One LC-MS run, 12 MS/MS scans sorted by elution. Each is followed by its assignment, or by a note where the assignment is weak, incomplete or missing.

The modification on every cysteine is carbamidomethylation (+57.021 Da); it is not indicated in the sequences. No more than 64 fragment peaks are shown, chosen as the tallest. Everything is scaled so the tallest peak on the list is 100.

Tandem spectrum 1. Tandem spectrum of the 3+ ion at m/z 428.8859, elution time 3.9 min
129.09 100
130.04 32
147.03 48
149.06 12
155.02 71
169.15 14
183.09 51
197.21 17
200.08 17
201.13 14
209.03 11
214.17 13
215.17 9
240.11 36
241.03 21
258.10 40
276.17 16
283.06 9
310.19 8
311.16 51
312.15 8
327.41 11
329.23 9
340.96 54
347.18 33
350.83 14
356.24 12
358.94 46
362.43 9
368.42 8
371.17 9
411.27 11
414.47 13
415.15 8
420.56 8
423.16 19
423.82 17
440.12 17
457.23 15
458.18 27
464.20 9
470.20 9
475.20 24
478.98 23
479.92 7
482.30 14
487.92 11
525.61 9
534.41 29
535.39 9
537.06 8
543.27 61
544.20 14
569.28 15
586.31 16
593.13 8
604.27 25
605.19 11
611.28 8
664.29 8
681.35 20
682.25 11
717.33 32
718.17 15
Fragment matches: y1 +K (147.03), y2 +E (276.17), y3 +A (347.18), y4 +Q (475.20), y5 +E (604.27), y6 +L (717.33), y6++ (358.94), y8++ +E(-h2o)K (478.98), y9++ +Q (543.27), b4 (440.12), b6 +KL (681.35), b6++ (340.96), y1-H2O (129.09), y4-H2O (457.23), y4-NH3 (458.18), b6-NH3 (664.29), y5 13C (605.19), b6 13C (682.25), y6 13C (718.17)
First choice: EAQE(-h2o)KLEQAEK
Reliability: 0.85
Precursor mass error: +0.1 ppm
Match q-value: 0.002
Residues the ladder does not order: E1-A2

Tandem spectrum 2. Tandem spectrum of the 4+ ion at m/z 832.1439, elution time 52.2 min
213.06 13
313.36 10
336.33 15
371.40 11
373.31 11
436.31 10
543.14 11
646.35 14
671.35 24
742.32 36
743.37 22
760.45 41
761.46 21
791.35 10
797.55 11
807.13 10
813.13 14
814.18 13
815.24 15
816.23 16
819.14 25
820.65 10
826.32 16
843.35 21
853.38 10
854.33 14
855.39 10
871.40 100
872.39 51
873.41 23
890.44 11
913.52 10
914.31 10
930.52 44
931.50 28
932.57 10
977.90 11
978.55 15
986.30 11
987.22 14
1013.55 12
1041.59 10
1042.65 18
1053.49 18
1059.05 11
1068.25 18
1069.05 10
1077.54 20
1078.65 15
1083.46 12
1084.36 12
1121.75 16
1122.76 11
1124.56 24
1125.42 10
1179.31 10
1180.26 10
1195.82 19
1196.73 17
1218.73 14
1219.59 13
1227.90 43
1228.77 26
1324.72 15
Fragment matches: y3 +LLK (373.31), y6 +SAD (646.35), y7 +N (760.45), y9 +GL (930.52), y10 +M(ox) (1077.54), y15++ (820.65), y19++ (1042.65), y21++ +GT (1121.75), y22++ +D (1179.31), y23++ +P (1227.90), b5 (671.35), b5++ (336.33), b6 +A (742.32), b7 +E (871.40), b7++ (436.31), b9 +PD (1083.46), b19++ (1068.25), b20++ +L (1124.56), b7-H2O (853.38), b7-NH3 (854.33), b19-H2O++ (1059.05), b15++ or a7 (843.35), y17++ or y9-NH3 (913.52), y7 13C (761.46), b7 13C (872.39), y9 13C (931.50), y10 13C (1078.65)
First choice: QREEQAEPDGTEEADKSAYLM(ox)GLNSADLLK picked at isotope +1
Reliability: 0.90
Residues the ladder does not order: Q1-Q5, G10-T11, E12-D15, K16-Y19, G22-L23, S25-D27, L28-K30

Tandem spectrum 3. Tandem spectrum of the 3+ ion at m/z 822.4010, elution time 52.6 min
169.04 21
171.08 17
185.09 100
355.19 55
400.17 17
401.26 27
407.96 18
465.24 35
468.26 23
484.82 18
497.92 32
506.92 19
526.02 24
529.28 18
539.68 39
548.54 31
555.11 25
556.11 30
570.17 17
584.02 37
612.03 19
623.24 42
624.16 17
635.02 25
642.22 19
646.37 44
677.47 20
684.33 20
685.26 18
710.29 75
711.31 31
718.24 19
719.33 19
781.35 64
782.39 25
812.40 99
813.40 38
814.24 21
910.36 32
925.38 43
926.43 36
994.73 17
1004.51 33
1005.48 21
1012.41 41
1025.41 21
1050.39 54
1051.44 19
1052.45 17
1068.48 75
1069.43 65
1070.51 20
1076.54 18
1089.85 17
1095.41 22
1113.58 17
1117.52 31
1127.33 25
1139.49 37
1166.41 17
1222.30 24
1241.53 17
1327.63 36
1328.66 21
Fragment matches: y4 (465.24), y6 +GT (623.24), y7 +S (710.29), y8 +A (781.35), y9 +E (910.36), y11 +GT (1068.48), y12 +A (1139.49), y12++ (570.17), y14 +ST (1327.63), a2 (185.09), y6 13C (624.16), y7 13C (711.31), y8 13C (782.39), y11 13C (1069.43), y14 13C (1328.66)
First choice: VIPAADLSEQISTAGTEASGTGNM(ox)K picked at isotope +1
Reliability: 0.90
Residues the ladder does not order: V1-I11, S12-T13, G15-T16, G20-T21, G22-K25

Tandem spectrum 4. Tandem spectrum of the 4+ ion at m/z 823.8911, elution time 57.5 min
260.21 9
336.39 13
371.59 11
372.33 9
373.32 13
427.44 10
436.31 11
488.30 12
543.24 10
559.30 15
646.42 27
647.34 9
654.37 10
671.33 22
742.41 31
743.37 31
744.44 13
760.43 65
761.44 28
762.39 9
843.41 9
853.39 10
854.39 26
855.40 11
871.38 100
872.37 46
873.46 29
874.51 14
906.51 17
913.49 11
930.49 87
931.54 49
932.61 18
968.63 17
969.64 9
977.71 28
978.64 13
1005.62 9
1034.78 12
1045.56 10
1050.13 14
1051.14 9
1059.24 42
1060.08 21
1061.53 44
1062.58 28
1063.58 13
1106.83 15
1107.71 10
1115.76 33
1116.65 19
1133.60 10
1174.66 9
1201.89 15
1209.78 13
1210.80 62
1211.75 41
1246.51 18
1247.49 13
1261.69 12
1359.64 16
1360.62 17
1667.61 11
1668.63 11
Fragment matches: y2 +LK (260.21), y3 +L (373.32), y4 +D (488.30), y5 +A (559.30), y6 +S (646.42), y7 +N (760.43), y8 +L (873.46), y9 +G (930.49), y10 +M (1061.53), y11 +L (1174.66), y21++ (1106.83), b4 (543.24), b5 +Q (671.33), b5++ (336.39), b6++ +A (371.59), b7 +E (871.38), b7++ (436.31), b22++ (1210.80), y9-NH3 (913.49), b5-NH3 (654.37), b7-H2O (853.39), b7-NH3 (854.39), a7 (843.41), b6 or b13++ (742.41), y6 13C (647.34), y7 13C (761.44), b7-NH3 13C (855.40), b7 13C (872.37), y8 13C (874.51), y9 13C (931.54), y10 13C (1062.58)
First choice: QREEQAEP(ox)D(-h2o)GTEDADKSAYLMGLNSADLLK
Reliability: 0.90
Precursor mass error: +4.6 ppm
Residues the ladder does not order: Q1-E4, P8-D9, G10-Y19, L29-K30

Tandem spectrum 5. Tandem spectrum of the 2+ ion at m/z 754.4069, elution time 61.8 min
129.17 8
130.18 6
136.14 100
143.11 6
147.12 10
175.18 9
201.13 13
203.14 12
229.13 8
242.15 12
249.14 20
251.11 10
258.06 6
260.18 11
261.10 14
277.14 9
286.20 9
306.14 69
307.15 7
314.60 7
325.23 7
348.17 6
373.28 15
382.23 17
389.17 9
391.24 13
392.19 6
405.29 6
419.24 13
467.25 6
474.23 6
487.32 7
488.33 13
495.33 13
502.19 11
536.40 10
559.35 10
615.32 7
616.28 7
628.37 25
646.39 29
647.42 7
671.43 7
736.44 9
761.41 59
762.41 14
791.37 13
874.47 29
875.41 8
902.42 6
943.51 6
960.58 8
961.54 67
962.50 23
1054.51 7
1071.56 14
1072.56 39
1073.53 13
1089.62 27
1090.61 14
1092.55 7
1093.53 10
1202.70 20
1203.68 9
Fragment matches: y1 +K (147.12), y2 +L (260.18), y3 +L (373.28), y4 +D (488.33), y5 +A (559.35), y6 +S (646.39), y7 +N(deam) (761.41), y8 +L (874.47), y9 +S (961.54), y10 +Q (1089.62), y11 +L (1202.70), b2 +AA (143.11), b3 +Y (306.14), b4 +L (419.24), y1-H2O (129.17), y2-H2O (242.15), y6-H2O (628.37), y9-H2O (943.51), y10-H2O (1071.56), y10-NH3 (1072.56), y10-H2O++ (536.40), a4 (391.24), imm Y (136.14), y6 13C (647.42), y7 13C (762.41), y8 13C (875.41), y9 13C (962.50), y10-NH3 13C (1073.53), y10 13C (1090.61), y11 13C (1203.68)
First choice: AAYLQSLN(deam)SADLLK
Reliability: 0.99
Precursor mass error: +4.2 ppm
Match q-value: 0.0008
Residues the ladder does not order: none

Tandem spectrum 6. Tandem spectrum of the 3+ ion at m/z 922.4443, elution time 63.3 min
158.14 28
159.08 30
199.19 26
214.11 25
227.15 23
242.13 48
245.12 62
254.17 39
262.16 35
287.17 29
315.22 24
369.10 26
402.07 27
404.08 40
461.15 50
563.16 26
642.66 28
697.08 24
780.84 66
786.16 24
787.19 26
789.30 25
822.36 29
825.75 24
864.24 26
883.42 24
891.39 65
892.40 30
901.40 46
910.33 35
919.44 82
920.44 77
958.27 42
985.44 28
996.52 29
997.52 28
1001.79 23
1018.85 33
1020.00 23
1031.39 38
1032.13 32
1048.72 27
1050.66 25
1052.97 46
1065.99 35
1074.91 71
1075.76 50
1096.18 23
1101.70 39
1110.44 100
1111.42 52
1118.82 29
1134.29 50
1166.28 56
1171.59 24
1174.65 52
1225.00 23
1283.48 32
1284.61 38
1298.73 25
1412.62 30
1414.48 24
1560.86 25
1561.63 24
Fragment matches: y2 +DK (262.16), y11 (1284.61), y13 +FE (1560.86), y13++ (780.84), y15++ +QL (901.40), y16++ +L (958.27), y17++ +F (1031.39), y18++ +S (1074.91), y19++ +A (1110.44), y20++ +Q (1174.65), y21++ +T (1225.00), b2 +GT (159.08), b3-H2O (242.13)
First choice: GTTGTQASFLQLFEGDDHKVEQ(deam)LDK
Reliability: 0.55
Other contenders: GTTGTQASFLQ(deam)LFEGDDHKVEQLDK (0.15)
The fragments leave the site open.

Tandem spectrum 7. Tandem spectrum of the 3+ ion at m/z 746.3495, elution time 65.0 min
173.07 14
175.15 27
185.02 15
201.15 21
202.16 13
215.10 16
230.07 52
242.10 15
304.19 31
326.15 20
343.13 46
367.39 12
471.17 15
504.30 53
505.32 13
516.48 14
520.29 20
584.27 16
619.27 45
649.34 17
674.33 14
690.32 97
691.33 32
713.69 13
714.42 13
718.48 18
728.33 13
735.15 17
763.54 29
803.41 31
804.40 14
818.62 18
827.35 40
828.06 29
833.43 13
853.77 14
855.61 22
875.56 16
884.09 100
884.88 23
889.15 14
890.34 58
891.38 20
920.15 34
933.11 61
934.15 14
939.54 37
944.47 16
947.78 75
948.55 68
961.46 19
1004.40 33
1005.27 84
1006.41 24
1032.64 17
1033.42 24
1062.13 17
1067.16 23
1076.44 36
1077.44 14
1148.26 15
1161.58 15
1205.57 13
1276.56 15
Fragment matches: none made
First choice: unassigned

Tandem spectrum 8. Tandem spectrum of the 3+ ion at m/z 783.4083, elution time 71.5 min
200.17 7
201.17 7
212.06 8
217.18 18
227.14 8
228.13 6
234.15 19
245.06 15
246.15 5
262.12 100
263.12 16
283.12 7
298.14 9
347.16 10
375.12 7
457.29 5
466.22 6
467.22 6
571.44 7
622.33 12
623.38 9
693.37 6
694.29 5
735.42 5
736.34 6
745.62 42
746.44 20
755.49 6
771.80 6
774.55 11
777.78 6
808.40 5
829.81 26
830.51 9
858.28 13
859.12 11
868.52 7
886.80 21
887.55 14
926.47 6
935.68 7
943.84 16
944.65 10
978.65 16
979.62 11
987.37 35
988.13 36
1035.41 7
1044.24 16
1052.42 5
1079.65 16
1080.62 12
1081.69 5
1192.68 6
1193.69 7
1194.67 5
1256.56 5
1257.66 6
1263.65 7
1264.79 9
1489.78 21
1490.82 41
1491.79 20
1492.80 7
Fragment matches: y2 +SK (234.15), y3 +I (347.16), y5 +FQ (622.33), y6 +I (735.42), y8 +DK (978.65), y9 +T (1079.65), y10 +I (1192.68), y11 +A (1263.65), y13 +PE (1489.78), y13++ (745.62), y15++ +PA (829.81), y16++ +G (858.28), y17++ +G (886.80), y18++ +N(deam) (943.84), y19++ +S (987.37), y20++ +I (1044.24), b2 +FN (262.12), b3 +I (375.12), y2-NH3 (217.18), y4-H2O (457.29), b2-NH3 (245.06), y8 13C (979.62), y9 13C (1080.62)
First choice: FNISN(deam)GGPAPEAITDKIFQISK
Reliability: 0.90
Precursor mass error: -1.2 ppm
Residues the ladder does not order: F1-N2, P8-A9, P10-E11, D15-K16, F18-Q19, S21-K22

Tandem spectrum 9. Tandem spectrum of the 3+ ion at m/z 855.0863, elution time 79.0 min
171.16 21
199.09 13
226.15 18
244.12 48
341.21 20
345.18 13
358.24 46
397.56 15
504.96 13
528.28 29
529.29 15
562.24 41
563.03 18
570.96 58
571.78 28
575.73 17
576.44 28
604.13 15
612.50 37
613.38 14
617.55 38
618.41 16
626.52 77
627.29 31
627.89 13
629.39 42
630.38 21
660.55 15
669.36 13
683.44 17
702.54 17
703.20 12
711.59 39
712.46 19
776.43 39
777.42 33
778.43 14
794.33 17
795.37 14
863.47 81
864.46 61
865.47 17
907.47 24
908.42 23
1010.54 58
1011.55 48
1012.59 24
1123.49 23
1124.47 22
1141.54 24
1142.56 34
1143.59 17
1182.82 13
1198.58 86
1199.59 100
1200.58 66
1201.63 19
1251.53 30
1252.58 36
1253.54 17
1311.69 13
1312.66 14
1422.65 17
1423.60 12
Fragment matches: y2 +PK (244.12), y3 +N (358.24), y5 +GL (528.28), y6 +T (629.39), y7 +F (776.43), y8 +S (863.47), y9 +F (1010.54), y10 +M (1141.54), y11 +G (1198.58), y12 +I (1311.69), y21++ (1182.82), b2 +TP (199.09), b7 (794.33), b8 +I (907.47), b9++ +T (504.96), b10 +D (1123.49), b10++ (562.24), b11 +Q (1251.53), b11++ (626.52), b13++ +IG (711.59), y2-H2O (226.15), y3-NH3 (341.21), b13-H2O++ (702.54), b22-H2O++ (1199.59), a2 (171.16), y6 13C (630.38), y9 13C (1011.55)
First choice: TPGTWNHITDQIGMFSFTGLNPK picked at isotope +1
Reliability: 0.60
Other contenders: TPGTWNHITDQ(deam)IGMFSFTGLNPK (0.25)
A deamidated peptide is hard to tell from a heavier isotope of the unmodified one.

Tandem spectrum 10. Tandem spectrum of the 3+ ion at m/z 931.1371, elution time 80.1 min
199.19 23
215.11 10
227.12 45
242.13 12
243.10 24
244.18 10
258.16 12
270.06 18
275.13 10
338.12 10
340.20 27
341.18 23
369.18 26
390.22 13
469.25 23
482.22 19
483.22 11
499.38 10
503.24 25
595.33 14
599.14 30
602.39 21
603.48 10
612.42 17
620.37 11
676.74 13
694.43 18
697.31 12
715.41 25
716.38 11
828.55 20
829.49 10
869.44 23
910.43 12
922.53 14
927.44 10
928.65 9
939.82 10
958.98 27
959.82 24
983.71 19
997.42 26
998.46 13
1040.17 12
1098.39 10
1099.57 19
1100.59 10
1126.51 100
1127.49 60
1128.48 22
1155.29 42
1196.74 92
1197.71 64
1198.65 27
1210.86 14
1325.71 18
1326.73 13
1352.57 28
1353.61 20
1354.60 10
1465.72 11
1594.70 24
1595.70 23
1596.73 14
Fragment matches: y2 +QK (275.13), y3 +D (390.22), y4 +L (503.24), y5 +V (602.39), y6 +I (715.41), y7 +I (828.55), y8 +V (927.44), y10 +GD (1099.57), y11 +P (1196.74), y11++ (599.14), y12 +E (1325.71), b2 +IL (227.12), b6 (697.31), b8 +GD (869.44), b9 +Q (997.42), b9++ (499.38), b10 +E (1126.51), b11++ +P (612.42), b12 +E (1352.57), b12++ (676.74), b13 +L (1465.72), b14 +E (1594.70), y2-NH3 (258.16), a2 (199.19), y5 13C (603.48), y6 13C (716.38), y7 13C (829.49), b9 13C (998.46), y10 13C (1100.59), b10 13C (1127.49), y11 13C (1197.71), y12 13C (1326.73), b12 13C (1353.61), b14 13C (1595.70)
First choice: ILFHGEGDQEPELEPGDVIIVLDQK picked at isotope +1
Reliability: 0.55

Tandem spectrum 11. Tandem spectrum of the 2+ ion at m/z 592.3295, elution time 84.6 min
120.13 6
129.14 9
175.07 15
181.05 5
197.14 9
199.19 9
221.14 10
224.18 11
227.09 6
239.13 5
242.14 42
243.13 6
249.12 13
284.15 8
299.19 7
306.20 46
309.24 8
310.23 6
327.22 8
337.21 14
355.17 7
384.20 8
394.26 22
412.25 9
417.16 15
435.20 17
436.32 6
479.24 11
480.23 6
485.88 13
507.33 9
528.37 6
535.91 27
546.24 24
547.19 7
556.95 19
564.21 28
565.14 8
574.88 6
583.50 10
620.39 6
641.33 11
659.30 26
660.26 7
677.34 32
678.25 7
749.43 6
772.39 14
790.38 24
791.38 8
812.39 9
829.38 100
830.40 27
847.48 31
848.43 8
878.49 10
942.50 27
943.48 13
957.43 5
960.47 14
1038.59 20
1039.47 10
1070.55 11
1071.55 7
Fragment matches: none made
First choice: no reliable match

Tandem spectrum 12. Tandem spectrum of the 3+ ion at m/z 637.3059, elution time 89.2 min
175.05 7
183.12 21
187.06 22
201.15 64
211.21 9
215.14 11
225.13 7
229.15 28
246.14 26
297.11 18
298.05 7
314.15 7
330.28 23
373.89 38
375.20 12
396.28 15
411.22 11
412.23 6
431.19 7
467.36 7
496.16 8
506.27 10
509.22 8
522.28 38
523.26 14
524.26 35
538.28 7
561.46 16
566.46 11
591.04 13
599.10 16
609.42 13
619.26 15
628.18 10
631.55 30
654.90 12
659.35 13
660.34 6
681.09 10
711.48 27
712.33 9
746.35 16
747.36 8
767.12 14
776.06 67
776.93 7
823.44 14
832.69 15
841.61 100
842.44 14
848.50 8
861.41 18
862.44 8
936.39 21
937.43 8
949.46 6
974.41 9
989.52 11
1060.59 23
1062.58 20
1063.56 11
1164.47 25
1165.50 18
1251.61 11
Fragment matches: none made
First choice: no peptide assigned

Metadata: The biological material was derived from Homo sapiens. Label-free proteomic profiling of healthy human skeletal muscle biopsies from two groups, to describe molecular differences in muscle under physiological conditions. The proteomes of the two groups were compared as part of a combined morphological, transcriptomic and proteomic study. The sample: material: skeletal muscle biopsy; clinical group: healthy (no neuromuscular disorder); extract: whole tissue protein lysate, tryptic digest. Enzyme used for proteolysis: trypsin. Fragmentation was carried out by HCD, with Orbitrap Fusion Lumos as the instrument. Fragment m/z values are accurate only to about 0.5.